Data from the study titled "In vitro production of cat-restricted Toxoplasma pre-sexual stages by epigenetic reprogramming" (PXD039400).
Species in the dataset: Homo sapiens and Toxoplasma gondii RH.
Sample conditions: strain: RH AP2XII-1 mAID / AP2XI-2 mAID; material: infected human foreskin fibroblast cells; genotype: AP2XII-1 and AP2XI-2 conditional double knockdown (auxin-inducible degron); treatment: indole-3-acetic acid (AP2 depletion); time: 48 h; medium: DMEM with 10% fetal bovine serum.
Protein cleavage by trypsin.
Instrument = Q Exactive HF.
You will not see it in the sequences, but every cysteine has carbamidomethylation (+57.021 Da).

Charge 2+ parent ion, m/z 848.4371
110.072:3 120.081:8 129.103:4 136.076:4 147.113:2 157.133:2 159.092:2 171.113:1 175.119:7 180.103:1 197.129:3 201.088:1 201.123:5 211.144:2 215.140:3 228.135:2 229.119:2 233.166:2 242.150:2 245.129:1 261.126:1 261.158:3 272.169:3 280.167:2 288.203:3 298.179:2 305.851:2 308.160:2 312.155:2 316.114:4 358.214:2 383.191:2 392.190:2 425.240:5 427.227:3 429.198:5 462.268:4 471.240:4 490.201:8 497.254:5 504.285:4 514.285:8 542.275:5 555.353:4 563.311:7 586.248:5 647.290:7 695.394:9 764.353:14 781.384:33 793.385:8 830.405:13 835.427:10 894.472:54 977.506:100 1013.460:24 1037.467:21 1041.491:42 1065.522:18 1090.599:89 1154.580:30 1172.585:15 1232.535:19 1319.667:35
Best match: LAEDLLM[Oxidation]LW[Dioxidation]TSSLR
Est. probability: 0.90
Chemical formula: C74H122N18O25S; Calculated mass: 1694.8549 Da; Intensity explained: 46%; Cleavages seen: 9 of 13; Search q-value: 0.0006; Neutral mass: 1694.860 Da; Order not shown by the fragments: L1-D4
Peak annotations: 977.51 is y8-CH4SO+, 894.47 is y7+, 1041.49 is y8+, 781.38 is y6+, 1154.58 is y9+, 764.35 is y6-NH3+, 514.29 is a5+, 563.31 is y5+, 175.12 is y1+, 429.20 is b4+, 542.28 is b5+, 316.11 is int(AED), 462.27 is y4+, 288.20 is y2+, 358.21 is y3-NH3+, 157.13 is a2+, 159.09 is imm. W